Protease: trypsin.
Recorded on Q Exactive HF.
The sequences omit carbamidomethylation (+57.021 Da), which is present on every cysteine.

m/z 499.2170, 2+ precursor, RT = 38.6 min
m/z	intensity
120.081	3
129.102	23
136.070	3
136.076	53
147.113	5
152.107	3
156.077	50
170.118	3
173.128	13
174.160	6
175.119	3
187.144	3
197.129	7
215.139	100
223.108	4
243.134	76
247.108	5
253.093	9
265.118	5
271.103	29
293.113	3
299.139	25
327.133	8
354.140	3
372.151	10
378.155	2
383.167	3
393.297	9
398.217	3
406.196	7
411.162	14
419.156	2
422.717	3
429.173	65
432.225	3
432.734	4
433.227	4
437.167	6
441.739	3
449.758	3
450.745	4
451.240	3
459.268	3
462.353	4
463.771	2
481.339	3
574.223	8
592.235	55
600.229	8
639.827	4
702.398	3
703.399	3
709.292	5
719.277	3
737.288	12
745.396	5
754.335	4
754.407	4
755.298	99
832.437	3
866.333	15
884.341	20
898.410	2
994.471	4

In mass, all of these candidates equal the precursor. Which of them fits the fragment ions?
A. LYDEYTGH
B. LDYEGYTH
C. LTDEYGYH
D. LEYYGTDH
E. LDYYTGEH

Option D: LEYYGTDH.

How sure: high
Fragment matches: 156.08 y1 +H, 271.10 y2 +D, 372.15 y3 +T, 429.17 y4 +G, 592.24 y5 +Y, 755.30 y6 +Y, 378.16 y6++, 884.34 y7 +E, 243.13 b2 +LE, 406.20 b3 +Y, 253.09 y2-H2O, 354.14 y3-H2O, 411.16 y4-H2O, 574.22 y5-H2O, 737.29 y6-H2O, 866.33 y7-H2O, 215.14 a2, 265.12 int. EY-CO, 293.11 int. EY, 299.14 int. YY-CO, 327.13 int. YY, 437.17 int. YGTD, 136.08 immonium Y